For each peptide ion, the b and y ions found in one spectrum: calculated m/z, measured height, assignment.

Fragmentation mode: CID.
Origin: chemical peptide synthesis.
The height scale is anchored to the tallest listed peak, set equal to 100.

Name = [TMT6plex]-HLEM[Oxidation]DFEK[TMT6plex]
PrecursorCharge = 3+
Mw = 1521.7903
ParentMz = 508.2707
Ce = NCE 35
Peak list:
• 871.418 — 6 "b5"
• 767.414 — 11 "y4"
• 756.391 — 3 "b4"
• 652.387 — 16 "y3"
• 609.356 — 15 "b3"
• 578.792 — 1 "y7(2+)"
• 574.268 — 47 "b7(2+)"
• 522.249 — 1 "y6(2+)"
• 505.318 — 17 "y2"
• 480.313 — 7 "b2"
• 457.728 — 18 "y5(2+)"
• 436.213 — 100 "b5(2+)"
• 378.699 — 33 "b4(2+)"
• 376.276 — 54 "y1"
• 367.229 — 5 "b1"
• 326.697 — 5 "y3(2+)"
• 305.182 — 7 "b3(2+)"

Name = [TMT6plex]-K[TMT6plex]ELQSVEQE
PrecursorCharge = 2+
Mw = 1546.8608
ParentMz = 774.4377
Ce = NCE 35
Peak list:
• 1272.756 — 13 "b7"
• 1143.714 — 12 "b6"
• 1044.645 — 7 "b5"
• 957.613 — 12 "b4"
• 832.405 — 1 "y7"
• 829.555 — 7 "b3"
• 719.321 — 2 "y6"
• 716.471 — 8 "b2"
• 700.911 — 100 "b8(2+)"
• 636.882 — 99 "b7(2+)"
• 591.262 — 1 "y5"
• 587.428 — 7 "b1"
• 572.361 — 34 "b6(2+)"
• 522.826 — 31 "b5(2+)"
• 479.310 — 17 "b4(2+)"
• 405.162 — 1 "y3"
• 276.119 — 1 "y2"

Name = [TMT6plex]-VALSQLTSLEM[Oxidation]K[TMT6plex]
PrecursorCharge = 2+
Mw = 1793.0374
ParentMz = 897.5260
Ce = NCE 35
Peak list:
• 1465.813 — 25 "y11"
• 1281.692 — 50 "y9"
• 1271.741 — 50 "b10"
• 1066.602 — 25 "y7"
• 953.518 — 50 "y6"
• 942.582 — 50 "b7"
• 852.470 — 50 "y5"
• 841.534 — 100 "b6"
• 728.450 — 75 "b5"
• 652.354 — 25 "y3"
• 600.392 — 50 "b4"
• 523.311 — 25 "y2"
• 513.360 — 75 "b3"
• 400.276 — 75 "b2"
• 376.276 — 25 "y1"
• 329.239 — 50 "b1"

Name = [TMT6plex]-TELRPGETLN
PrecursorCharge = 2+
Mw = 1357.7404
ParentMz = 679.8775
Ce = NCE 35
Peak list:
• 1226.694 — 4 "b9"
• 1113.610 — 7 "b8"
• 1028.537 — 13 "y9"
• 1012.562 — 7 "b7"
• 899.495 — 72 "y8"
• 883.520 — 12 "b6"
• 786.410 — 7 "y7"
• 729.446 — 35 "b4"
• 630.309 — 36 "y6"
• 613.851 — 100 "b9(2+)"
• 573.345 — 12 "b3"
• 557.309 — 52 "b8(2+)"
• 506.785 — 48 "b7(2+)"
• 476.235 — 1 "y4"
• 460.260 — 77 "b2"
• 442.264 — 9 "b6(2+)"
• 331.218 — 12 "b1"
• 246.145 — 1 "y2"

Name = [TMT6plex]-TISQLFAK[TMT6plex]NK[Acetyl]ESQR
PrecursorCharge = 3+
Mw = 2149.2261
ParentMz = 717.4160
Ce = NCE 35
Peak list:
• 1820.023 — 3 "y13"
• 1491.848 — 3 "y10"
• 1461.883 — 2 "b9"
• 1378.764 — 9 "y9"
• 1347.840 — 2 "b8"
• 1231.696 — 15 "y8"
• 1160.658 — 11 "y7"
• 990.582 — 38 "b7"
• 988.565 — 78 "b13(2+)"
• 924.535 — 18 "b12(2+)"
• 919.545 — 35 "b6"
• 910.515 — 50 "y13(2+)"
• 881.019 — 100 "b11(2+)"
• 853.973 — 89 "y12(2+)"
• 816.498 — 34 "b10(2+)"
• 810.457 — 8 "y11(2+)"
• 803.401 — 40 "y6"
• 772.477 — 63 "b5"
• 746.428 — 17 "y10(2+)"
• 731.445 — 21 "b9(2+)"
• 689.358 — 42 "y5"
• 674.424 — 35 "b8(2+)"
• 659.393 — 55 "b4"
• 616.351 — 14 "y8(2+)"
• 580.833 — 19 "y7(2+)"
• 531.334 — 16 "b3"
• 519.252 — 14 "y4"
• 444.302 — 26 "b2"
• 390.210 — 52 "y3"
• 345.182 — 4 "y5(2+)"
• 331.218 — 30 "b1"
• 303.178 — 14 "y2"